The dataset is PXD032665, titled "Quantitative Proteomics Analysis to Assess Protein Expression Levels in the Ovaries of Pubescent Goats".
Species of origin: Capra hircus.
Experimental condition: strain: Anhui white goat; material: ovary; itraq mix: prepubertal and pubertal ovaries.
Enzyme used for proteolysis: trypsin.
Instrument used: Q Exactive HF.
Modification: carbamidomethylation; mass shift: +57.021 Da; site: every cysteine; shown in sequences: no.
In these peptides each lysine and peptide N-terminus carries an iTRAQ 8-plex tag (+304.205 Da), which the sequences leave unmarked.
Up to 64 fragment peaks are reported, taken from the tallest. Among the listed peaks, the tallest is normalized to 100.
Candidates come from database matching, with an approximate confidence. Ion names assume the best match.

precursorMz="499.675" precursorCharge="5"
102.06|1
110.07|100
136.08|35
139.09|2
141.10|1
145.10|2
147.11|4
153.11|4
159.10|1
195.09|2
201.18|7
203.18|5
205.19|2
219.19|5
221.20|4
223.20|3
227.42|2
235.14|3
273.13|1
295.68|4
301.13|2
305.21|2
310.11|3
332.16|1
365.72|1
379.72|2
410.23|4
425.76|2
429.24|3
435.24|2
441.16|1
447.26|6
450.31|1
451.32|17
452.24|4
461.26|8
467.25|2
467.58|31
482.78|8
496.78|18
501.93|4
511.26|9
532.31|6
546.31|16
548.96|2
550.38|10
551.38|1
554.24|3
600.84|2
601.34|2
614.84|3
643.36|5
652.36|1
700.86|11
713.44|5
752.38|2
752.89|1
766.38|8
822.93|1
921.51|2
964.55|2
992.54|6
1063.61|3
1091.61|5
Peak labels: 451.32 [y1] | 550.38 [y2] | 713.44 [y3] | 425.76 [y4²⁺] | 295.68 [b2²⁺] | 379.72 [b4²⁺] | 921.51 [b5] | 461.26 [b5²⁺] | 992.54 [b6] | 496.78 [b6²⁺] | 1091.61 [b7] | 546.31 [b7²⁺] | 614.84 [b8²⁺] | 410.23 [b8³⁺] | 643.36 [b9²⁺] | 429.24 [b9³⁺] | 700.86 [b10²⁺] | 467.58 [b10³⁺] | 766.38 [b11²⁺] | 511.26 [b11³⁺] | 822.93 [b12²⁺] | 548.96 [b12³⁺] | 964.55 [a6] | 1063.61 [a7] | 195.09 [int(HG)] | 273.13 [int(HY-CO)] | 301.13 [int(HY)] | 310.11 [int(HGN[+0.9840])] | 332.16 [int(PAY)] | 441.16 [int(HGN[+0.9840]M)] | 102.06 [immonium E] | 110.07 [immonium H] | 136.08 [immonium Y]
First choice: ERPAYAVHGN[+0.9840]MLHYVK [almost certain]
PTMs: deamidation on N10 | Chemical formula: C99[13C]14H176N30[15N]2O29S | Calculated monoisotopic mass: 2493.3412 Da | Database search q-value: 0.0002 | Neutral mass: 2493.339 Da | Order not shown by the fragments: E1-R2, P3-A4